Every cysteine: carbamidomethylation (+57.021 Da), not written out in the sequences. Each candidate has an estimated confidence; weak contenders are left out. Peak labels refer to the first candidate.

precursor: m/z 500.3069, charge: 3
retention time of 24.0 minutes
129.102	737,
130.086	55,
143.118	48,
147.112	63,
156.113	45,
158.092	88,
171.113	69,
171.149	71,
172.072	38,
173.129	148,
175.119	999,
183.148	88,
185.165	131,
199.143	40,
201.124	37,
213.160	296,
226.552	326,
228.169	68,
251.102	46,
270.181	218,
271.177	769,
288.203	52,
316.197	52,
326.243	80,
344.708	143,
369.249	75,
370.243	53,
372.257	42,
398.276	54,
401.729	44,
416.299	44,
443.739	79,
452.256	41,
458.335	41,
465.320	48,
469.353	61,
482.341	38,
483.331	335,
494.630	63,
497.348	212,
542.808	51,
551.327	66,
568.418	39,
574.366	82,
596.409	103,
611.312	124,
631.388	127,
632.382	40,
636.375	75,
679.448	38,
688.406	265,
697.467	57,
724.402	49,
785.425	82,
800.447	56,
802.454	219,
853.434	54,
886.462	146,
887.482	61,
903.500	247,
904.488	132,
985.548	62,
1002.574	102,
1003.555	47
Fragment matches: 175.119: y1 +R | 416.299: y3 +IK | 574.366: y5 +GT | 631.388: y6 +G | 316.197: y6++ | 688.406: y7 +G | 344.708: y7++ | 802.454: y8 +N | 401.729: y8++ | 903.500: y9 +T | 452.256: y9++ | 1002.574: y10 +V | 551.327: y11++ +V | 636.375: y13++ +GI | 228.169: b2 +KV | 398.276: b4 +GI | 497.348: b5 +V | 596.409: b6 +V | 697.467: b7 +T | 158.092: y1-NH3 | 785.425: y8-NH3 | 886.462: y9-NH3 | 443.739: y9-NH3++ | 985.548: y10-NH3 | 542.808: y11-NH3++ | 679.448: b7-H2O | 469.353: a5 | 568.418: a6 | 494.630: p-NH3+++ | 143.118: int. GI-CO | 171.113: int. GI | 171.149: int. VV-CO | 172.072: int. NG | 173.129: int. VT-CO | 185.165: int. IV-CO | 199.143: int. VV | 201.124: int. VT | 213.160: int. IV | 270.181: int. VGI | 369.249: int. VGIV
Proposed sequence: KVGIVVTNGGGTIKR, confident, 99%
Modified residues: none | Elemental formula: C65H119N21O19 | Precursor mass error: -0.2 ppm | Intensity explained: 59% | Bonds covered: 10 of 14 | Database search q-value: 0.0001 | From protein: NADPH-dependent FMN reductase (Ferpe_0622, H9UB58) | Location: 106-120 | Organism: Fervidobacterium pennivorans

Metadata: The sample derives from Fervidobacterium pennivorans DSM 9078. Experimental condition: strain: DSM 9078; genome: CP003260. Proteolysis was carried out with trypsin. The peptides were measured on Orbitrap Exploris 480.